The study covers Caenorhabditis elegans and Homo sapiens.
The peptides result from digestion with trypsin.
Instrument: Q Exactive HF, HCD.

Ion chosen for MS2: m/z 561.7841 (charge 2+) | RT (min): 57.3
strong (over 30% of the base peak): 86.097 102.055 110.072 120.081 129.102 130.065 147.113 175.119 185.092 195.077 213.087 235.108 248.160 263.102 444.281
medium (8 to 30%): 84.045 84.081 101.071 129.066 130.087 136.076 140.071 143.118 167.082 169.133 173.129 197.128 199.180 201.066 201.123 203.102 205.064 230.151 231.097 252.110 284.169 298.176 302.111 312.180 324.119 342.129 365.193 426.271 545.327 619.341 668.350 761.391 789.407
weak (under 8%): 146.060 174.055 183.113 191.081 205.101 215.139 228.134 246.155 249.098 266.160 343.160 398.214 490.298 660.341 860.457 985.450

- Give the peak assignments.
  147.113  y1 +K
284.169  y2 +H
398.214  y3 +N
660.341  y5 +VY
761.391  y6 +T
860.457  y7 +V
263.102  b2 +DF
129.102  y1-H2O
130.087  y1-NH3
266.160  y2-H2O
235.108  a2
84.081  immonium K-NH3
110.072  immonium H
120.081  immonium F
136.076  immonium Y

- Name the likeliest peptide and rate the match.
  DFVTVYNHK
Assignment confidence: very strong
Other contenders: none

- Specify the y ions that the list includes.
  y1, y2, y3, y5, y6 and y7.

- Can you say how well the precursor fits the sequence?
  Theory gives m/z 561.7826; the error is then +2.7 ppm.

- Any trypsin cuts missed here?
  The peptide contains none.

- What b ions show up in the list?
  b2.